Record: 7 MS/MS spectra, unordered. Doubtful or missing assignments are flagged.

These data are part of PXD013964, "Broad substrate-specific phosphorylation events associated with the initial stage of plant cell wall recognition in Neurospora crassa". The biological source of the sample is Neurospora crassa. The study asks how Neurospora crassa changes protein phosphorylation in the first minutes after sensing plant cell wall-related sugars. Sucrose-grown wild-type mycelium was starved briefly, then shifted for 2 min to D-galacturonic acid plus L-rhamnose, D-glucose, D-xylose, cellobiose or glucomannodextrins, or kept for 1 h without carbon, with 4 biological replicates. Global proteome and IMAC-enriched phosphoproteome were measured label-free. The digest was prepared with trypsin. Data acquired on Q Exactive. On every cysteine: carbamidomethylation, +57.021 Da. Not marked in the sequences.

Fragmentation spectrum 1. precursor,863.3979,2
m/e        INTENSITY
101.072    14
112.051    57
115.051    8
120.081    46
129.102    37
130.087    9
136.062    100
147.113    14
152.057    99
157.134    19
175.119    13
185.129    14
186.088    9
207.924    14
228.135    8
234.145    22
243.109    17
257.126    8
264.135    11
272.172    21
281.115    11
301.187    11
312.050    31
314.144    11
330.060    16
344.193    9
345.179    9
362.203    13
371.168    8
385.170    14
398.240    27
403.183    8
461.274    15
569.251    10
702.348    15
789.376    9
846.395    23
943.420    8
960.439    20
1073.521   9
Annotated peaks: 129.102 is y1-H2O, 846.395 is y9-H3PO4, 234.145 is y2, 960.439 is y10-H3PO4, 157.134 is a2, 243.109 is internal GGQ, 461.274 is y4, 702.348 is y7-H3PO4, 101.072 is immonium Q, 185.129 is b2, 147.113 is y1, 362.203 is y3, 314.144 is internal GQQ, 344.193 is y3-H2O, 345.179 is y3-NH3, 130.087 is y1-NH3, 789.376 is y8-H3PO4, 1073.521 is y11-H3PO4, 228.135 is internal LGG, 371.168 is internal GGQQ
Proposed peptide: ALGGQQLNGSGS(+79.97)DVQSK (likely, 75%); or ALGGQQLNGS(+79.97)GSDVQSK (unlikely, 25%)
Measured neutral mass: 1724.781 Da

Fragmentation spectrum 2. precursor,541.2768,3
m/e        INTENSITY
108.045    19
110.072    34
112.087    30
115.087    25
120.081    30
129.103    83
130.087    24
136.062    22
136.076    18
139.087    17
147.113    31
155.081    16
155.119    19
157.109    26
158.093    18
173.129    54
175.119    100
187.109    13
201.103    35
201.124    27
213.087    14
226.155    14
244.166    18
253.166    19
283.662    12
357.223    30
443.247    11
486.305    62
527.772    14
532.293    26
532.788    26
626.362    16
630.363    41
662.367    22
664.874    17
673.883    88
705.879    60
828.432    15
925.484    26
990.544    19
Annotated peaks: 175.119 is y1, 486.305 is y4, 705.879 is y13-H3PO4++, 173.129 is a2, 357.223 is internal SLR, 112.087 is immonium R-NH3, 201.124 is b2, 157.109 is y1-H2O, 662.367 is y12-H3PO4++, 158.093 is y1-NH3, 626.362 is y6-H3PO4, 527.772 is y10-H3PO4++
Proposed peptide: LSLRPPSM(+15.99)AS(+79.97)PTIR (probable, 90%)
PTMs: oxidation on M8 and phosphorylation on S10 | Calculated mass: 1620.8059 Da | Measured neutral mass: 1620.809 Da

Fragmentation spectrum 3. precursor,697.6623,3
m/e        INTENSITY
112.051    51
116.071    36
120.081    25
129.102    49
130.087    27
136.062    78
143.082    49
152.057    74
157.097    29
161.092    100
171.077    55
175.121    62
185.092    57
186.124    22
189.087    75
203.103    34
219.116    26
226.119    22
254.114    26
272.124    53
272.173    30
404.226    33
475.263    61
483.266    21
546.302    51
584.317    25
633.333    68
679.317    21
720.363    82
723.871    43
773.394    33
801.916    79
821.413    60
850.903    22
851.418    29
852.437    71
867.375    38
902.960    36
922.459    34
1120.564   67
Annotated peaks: 161.092 is a2, 720.363 is y8, 801.916 is y17-H3PO4++, 189.087 is b2, 852.437 is y18-H3PO4++, 633.333 is y7, 1120.564 is y12, 175.121 is y1, 475.263 is y5, 821.413 is y9, 185.092 is internal TT-H2O, 171.077 is b2-H2O, 272.124 is b3-H2O, 546.302 is y6, 129.102 is internal GV-CO, 143.082 is internal AA, 723.871 is y15-H3PO4++, 902.960 is y19-H3PO4++, 922.459 is y10, 203.103 is internal TT, 404.226 is y4, 157.097 is internal GV, 850.903 is y17++
Proposed peptide: TSTTGVSRT(+79.97)PTTTSSAASAAR (likely, 70%); or TSTTGVS(+79.97)RTPTTTSSAASAAR (unlikely, 25%)
Measured neutral mass: 2089.965 Da

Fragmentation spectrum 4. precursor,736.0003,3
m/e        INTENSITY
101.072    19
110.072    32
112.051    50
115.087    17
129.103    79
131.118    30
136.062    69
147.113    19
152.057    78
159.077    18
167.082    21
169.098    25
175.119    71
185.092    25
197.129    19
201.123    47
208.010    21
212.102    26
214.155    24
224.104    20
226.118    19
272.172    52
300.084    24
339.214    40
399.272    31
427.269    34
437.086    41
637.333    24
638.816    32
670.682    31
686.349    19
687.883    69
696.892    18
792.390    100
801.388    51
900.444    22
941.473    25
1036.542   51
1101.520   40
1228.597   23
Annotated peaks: 175.119 is y1, 427.269 is b5, 399.272 is a5, 169.098 is b2-NH3, 226.118 is b3-NH3
Proposed peptide: KGGALPATMSGASRAS(+79.97)AGS(+79.97)AAAR (unlikely, 15%); or KGGALPATMSGAS(+79.97)RAS(+79.97)AGSAAAR (unlikely, 10%); or KGGALPATMSGAS(+79.97)RASAGS(+79.97)AAAR (unlikely, 5%); or KGGALPATMS(+79.97)GASRAS(+79.97)AGSAAAR (unlikely, 5%); or none of these (likely, 65%)
Measured neutral mass: 2204.979 Da

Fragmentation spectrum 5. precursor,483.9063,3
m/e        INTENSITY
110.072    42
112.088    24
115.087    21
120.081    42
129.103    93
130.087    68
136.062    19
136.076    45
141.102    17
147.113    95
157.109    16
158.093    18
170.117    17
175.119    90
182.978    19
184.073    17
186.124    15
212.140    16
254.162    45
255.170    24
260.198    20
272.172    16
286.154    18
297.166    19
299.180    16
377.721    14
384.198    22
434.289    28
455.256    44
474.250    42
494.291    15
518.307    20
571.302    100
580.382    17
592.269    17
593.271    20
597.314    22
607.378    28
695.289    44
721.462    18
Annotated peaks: 571.302 is y5, 175.119 is y1, 695.289 is b6, 474.250 is y4, 112.088 is immonium R-NH3, 384.198 is b4-H3PO4, 597.314 is b6-H3PO4, 286.154 is y5++, 158.093 is y1-NH3, 157.109 is y1-H2O
Proposed peptide: SRS(+79.97)AVNLAPPMAR (possible, 50%); or S(+79.97)RSAVNLAPPMAR (possible, 40%)
Measured neutral mass: 1448.697 Da

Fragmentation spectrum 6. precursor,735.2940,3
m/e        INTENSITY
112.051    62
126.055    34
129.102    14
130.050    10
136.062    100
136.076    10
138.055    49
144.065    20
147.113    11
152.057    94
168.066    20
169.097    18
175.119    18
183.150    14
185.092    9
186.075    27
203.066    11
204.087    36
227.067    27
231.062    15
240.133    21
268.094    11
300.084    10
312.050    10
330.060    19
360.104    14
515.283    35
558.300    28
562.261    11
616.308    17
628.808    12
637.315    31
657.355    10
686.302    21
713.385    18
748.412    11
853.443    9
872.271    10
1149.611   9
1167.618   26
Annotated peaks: 515.283 is y5, 713.385 is y7, 129.102 is y1-H2O, 147.113 is y1, 203.066 is b2, 300.084 is b3-H2O, 872.271 is b8, 853.443 is y9-H3PO4
Proposed peptide: SDDS(+79.97)TTNAPAAAAAS(+79.97)PTPAAEK (possible, 40%); or SDDSTT(+79.97)NAPAAAAAS(+79.97)PTPAAEK (unlikely, 20%); or SDDST(+79.97)TNAPAAAAAS(+79.97)PTPAAEK (unlikely, 20%); or S(+79.97)DDSTTNAPAAAAAS(+79.97)PTPAAEK (unlikely, 10%)
Measured neutral mass: 2202.860 Da

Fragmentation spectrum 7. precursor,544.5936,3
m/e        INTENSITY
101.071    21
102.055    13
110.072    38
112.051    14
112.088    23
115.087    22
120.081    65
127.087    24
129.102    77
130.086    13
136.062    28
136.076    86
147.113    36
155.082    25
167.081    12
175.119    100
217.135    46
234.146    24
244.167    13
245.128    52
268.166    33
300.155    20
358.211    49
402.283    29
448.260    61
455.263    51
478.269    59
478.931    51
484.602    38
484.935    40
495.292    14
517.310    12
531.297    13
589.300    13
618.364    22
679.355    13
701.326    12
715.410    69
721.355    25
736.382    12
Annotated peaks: 175.119 is y1, 136.076 is immonium Y, 715.410 is y6, 358.211 is y6++, 402.283 is y3, 112.088 is immonium R-NH3, 618.364 is y5, 102.055 is immonium E, 517.310 is y4
Proposed peptide: S(+79.97)SGYIESLPTDVKR (unlikely, 30%); or SS(+79.97)GYIESLPTDVKR (unlikely, 25%); or SSGYIES(+79.97)LPTDVKR (unlikely, 25%); or SSGY(+79.97)IESLPTDVKR (unlikely, 10%)
Measured neutral mass: 1630.759 Da